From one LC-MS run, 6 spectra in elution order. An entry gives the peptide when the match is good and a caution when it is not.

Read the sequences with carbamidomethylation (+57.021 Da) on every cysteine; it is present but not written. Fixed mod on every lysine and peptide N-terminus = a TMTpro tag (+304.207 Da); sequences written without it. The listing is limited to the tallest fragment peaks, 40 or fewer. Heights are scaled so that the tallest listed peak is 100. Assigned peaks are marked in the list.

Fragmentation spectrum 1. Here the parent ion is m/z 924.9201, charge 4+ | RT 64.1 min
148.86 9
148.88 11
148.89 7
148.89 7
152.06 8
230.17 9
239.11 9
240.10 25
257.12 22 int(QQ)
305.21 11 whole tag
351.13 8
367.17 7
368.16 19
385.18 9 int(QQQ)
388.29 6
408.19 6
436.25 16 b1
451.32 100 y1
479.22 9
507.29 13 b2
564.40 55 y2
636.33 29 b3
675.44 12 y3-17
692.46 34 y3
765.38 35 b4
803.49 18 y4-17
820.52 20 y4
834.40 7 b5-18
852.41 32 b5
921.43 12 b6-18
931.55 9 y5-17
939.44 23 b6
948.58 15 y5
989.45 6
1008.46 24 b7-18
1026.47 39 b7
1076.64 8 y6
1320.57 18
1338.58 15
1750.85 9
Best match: MAEESSSSS(ph)SSSS(ph)PTAATSQQQQQQQLK
Estimated confidence: very weak
Alternative assignments: MAEESSSSSS(ph)SSS(ph)PTAATSQQQQQQQLK [very weak]; MAEESSSSSSS(ph)SS(ph)PTAATSQQQQQQQLK [very weak]; MAEESSSSSSSS(ph)S(ph)PTAATSQQQQQQQLK [very weak]

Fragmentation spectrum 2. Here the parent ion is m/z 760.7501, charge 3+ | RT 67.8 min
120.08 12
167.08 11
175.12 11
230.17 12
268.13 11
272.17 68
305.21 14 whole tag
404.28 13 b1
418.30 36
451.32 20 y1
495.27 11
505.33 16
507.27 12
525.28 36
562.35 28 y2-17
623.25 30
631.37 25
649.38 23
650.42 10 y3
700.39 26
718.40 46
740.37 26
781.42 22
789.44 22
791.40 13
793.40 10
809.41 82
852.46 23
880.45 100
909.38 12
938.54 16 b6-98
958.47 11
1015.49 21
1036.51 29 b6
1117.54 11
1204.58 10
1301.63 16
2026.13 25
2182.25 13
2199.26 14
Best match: VPRS(ph)PDLPNAAQAQK
Estimated confidence: strong
Modifications: phosphorylation on S4; Elemental formula: C84[13C]14H165N24[15N]4O31P; Matched intensity: 14%; Bonds covered: 4 of 14; From protein: SWI/SNF-related matrix-associated actin-dependent regulator of chromatin subfamily A member 5 (Smarca5, Q91ZW3); Stretches of unproven order: P2-D6, L7-Q12, A13-Q14

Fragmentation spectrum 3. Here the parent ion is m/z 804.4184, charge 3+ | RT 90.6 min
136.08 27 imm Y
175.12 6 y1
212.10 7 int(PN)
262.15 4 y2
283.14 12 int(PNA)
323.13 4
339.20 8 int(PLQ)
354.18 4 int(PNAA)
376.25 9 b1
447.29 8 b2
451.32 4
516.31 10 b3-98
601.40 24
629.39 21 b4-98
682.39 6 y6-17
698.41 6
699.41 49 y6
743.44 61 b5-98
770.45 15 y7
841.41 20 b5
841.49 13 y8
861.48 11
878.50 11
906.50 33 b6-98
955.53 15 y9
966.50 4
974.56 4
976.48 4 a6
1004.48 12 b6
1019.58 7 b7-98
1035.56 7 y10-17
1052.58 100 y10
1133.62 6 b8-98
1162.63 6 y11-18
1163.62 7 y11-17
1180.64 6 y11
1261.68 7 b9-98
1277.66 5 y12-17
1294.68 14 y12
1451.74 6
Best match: AAS(ph)LNYLNQPNAAPLQVSR
Estimated confidence: very strong
Modifications: phosphorylation on S3; Elemental formula: C96[13C]7H169N28[15N]2O34P; Matched intensity: 87%; Bonds covered: 13 of 18; From protein: Kinesin light chain 4 (Klc4, Q9DBS5); Stretches of unproven order: S3-N5, P14-V17

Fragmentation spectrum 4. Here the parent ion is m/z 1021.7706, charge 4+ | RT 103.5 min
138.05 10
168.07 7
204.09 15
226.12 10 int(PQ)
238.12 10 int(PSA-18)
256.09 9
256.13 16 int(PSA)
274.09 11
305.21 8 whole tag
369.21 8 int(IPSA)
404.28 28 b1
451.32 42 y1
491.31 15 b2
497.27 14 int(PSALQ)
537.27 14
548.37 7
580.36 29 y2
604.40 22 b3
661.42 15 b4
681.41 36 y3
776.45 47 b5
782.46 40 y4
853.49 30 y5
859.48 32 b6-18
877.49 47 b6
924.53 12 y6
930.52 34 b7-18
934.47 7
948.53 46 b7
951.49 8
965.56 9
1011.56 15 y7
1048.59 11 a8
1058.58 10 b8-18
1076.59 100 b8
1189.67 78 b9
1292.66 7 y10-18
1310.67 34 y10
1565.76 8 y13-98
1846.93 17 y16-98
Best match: VSLGDTAQIPSALQGPQATPLAAS(ph)DPSDSAATTEK
Estimated confidence: moderate
Alternative assignments: VSLGDTAQIPSALQGPQAT(ph)PLAASDPSDSAATTEK [very weak]; VSLGDTAQIPSALQGPQATPLAASDPS(ph)DSAATTEK [very weak]
From protein: Partner of Y14 and mago (Pym1, Q8CHP5)

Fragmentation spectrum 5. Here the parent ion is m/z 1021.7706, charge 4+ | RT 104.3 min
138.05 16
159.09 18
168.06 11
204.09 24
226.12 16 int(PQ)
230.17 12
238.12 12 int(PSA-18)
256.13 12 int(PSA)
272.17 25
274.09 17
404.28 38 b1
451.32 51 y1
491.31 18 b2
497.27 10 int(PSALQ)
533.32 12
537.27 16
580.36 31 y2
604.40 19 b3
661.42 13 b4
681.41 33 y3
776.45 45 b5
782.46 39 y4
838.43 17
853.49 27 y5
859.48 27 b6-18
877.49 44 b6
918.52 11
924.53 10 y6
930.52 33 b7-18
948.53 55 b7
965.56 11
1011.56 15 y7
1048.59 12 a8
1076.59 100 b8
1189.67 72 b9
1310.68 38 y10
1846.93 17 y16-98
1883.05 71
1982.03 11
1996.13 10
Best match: VSLGDTAQIPSALQGPQATPLAAS(ph)DPSDSAATTEK
Estimated confidence: weak
Alternative assignments: VSLGDTAQIPSALQGPQAT(ph)PLAASDPSDSAATTEK [very weak]; VSLGDTAQIPS(ph)ALQGPQATPLAASDPSDSAATTEK [very weak]
From protein: Partner of Y14 and mago (Pym1, Q8CHP5)

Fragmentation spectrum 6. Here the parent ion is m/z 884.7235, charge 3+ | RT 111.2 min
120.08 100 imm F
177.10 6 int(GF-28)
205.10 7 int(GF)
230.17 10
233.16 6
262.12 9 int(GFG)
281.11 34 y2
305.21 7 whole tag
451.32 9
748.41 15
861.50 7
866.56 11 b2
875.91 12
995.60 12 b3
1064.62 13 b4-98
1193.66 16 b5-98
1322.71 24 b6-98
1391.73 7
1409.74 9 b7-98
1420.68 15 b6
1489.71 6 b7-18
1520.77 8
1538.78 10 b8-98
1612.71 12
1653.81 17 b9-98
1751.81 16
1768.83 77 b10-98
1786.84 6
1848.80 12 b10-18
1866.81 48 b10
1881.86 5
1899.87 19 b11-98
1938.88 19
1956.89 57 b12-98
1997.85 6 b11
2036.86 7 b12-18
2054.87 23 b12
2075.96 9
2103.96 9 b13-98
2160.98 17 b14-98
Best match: KEES(ph)EESEDDMGFGLFD
Estimated confidence: very strong
Modifications: phosphorylation on S4; Elemental formula: C98[13C]14H169N20[15N]4O45PS; Matched intensity: 80%; Bonds covered: 7 of 16; From protein: Large ribosomal subunit protein P1 (Rplp1, P47955); Stretches of unproven order: K1-E2, S4-E6, S7-D10, F13-L15, F16-D17

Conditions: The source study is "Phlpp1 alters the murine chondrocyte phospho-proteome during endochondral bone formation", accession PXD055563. The sample comes from Mus musculus. Recorded for this sample: material: chondrocytes; extract: phosphopeptide enriched (Fe-NTA); fraction: 12. The proteins had been digested by trypsin. Source instrument: Orbitrap Fusion Lumos.